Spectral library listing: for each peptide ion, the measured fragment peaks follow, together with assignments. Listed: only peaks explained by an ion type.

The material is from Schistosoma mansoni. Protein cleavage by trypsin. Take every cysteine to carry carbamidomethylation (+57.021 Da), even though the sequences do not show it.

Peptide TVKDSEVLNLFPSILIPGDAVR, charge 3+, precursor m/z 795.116
167.081 / 4 internal PS-H2O | 173.129 / 5 a2
175.119 / 10 y1 | 185.092 / 5 internal PS
201.123 / 4 b2 | 228.134 / 10 internal LN
244.092 / 3 internal GDA | 298.177 / 9 internal PSI
345.225 / 16 y3 | 411.261 / 4 internal PSIL
614.325 / 65 y6 | 727.410 / 20 y7
759.383 / 6 b7 | 840.492 / 27 y8
872.481 / 6 b8 | 953.571 / 4 y9
986.519 / 11 b9 | 1040.605 / 5 y10
1099.594 / 6 b10 | 1137.664 / 100 y11
Confidence in the match: near certain

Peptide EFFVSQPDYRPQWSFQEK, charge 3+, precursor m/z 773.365
216.098 / 23 internal SQ | 219.149 / 31 internal FV-CO
235.108 / 8 internal SF | 247.144 / 12 internal FV
249.123 / 81 a2 | 258.145 / 18 y2-H2O
259.108 / 15 b2-H2O | 276.155 / 11 y2
277.118 / 56 b2 | 386.202 / 7 y3-H2O
387.188 / 11 y3-NH3 | 406.176 / 23 b3-H2O
424.186 / 20 b3 | 532.252 / 9 internal PDYR
551.283 / 12 y4 | 638.316 / 11 y5
684.839 / 17 y10^2 | 1049.499 / 25 y8
1368.659 / 30 y10 | 1563.717 / 11 y12-NH3
1580.745 / 100 y12 | 1691.794 / 12 y13-NH3
1795.838 / 37 y14 | 1894.909 / 9 y15
Confidence in the match: near certain

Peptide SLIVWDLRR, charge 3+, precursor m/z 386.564
86.097 / 100 L/I immonium | 112.087 / 4 R-NH3 immonium
173.129 / 72 a2 | 175.119 / 22 y1
185.165 / 17 internal IV-CO | 201.124 / 11 b2
213.160 / 4 internal IV | 222.656 / 5 y3^2
313.209 / 2 y2-H2O | 422.743 / 4 y6^2
427.278 / 4 y3-NH3 | 444.306 / 5 y3
542.306 / 5 y4-NH3 | 559.333 / 2 y4
727.399 / 2 y5-H2O | 728.382 / 13 y5-NH3
745.411 / 6 y5 | 827.446 / 2 y6-NH3
957.564 / 16 y7
Confidence in the match: near certain

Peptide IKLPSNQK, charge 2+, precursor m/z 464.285
70.066 / 24 P immonium | 84.045 / 9 Q-NH3 immonium
84.081 / 17 K-NH3 immonium | 86.097 / 32 L/I immonium
101.071 / 10 Q immonium | 129.102 / 100 y1-H2O
130.086 / 4 y1-NH3 | 147.113 / 6 y1
224.175 / 2 b2-H2O | 242.186 / 14 b2
257.161 / 2 y2-H2O | 258.145 / 5 y2-NH3
270.181 / 19 b5^2 | 275.172 / 2 y2
355.271 / 8 b3 | 389.214 / 4 y3
427.193 / 3 internal PSNQ | 476.246 / 5 y4
555.288 / 3 y5-H2O | 556.273 / 3 y5-NH3
573.299 / 63 y5 | 668.370 / 4 y6-H2O
669.361 / 3 y6-NH3 | 686.383 / 37 y6
814.483 / 2 y7
Confidence in the match: near certain